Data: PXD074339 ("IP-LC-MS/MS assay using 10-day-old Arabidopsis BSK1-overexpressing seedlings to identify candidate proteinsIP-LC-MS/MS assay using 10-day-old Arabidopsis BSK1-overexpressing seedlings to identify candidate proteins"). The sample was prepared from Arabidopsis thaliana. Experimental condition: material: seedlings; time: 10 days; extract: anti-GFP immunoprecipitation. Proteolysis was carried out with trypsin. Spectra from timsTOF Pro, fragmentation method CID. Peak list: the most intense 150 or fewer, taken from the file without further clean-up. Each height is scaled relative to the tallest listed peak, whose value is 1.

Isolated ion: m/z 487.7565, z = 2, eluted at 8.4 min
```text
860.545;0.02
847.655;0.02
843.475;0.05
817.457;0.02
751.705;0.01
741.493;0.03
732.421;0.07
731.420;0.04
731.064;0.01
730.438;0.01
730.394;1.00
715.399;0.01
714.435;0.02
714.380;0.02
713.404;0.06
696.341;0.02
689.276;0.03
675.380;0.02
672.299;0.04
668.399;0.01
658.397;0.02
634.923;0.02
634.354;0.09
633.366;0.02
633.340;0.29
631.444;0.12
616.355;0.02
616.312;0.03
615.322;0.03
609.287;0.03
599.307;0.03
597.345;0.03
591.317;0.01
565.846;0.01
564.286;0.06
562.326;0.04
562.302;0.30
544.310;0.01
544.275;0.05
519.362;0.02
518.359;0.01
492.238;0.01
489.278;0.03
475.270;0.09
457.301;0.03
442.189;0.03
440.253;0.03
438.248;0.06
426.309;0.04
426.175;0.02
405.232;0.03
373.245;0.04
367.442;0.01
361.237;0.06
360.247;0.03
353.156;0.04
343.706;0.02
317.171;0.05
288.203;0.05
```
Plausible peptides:
- MIPASDKGR: 0.99
Mods: none
Formula: C40H71N13O13S
Calculated mass: 973.5015 Da
Error: -3.1 ppm
Intensity explained: 54%
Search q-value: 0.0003
Residues whose order the peaks leave open: D6-R9
Assignments: 317.171 y(6)++ | 475.270 y(4) | 562.302 y(5) | 615.322 y(6)-H2O | 616.312 y(6)-NH3 | 633.340 y(6) | 730.394 y(7) | 843.475 y(8)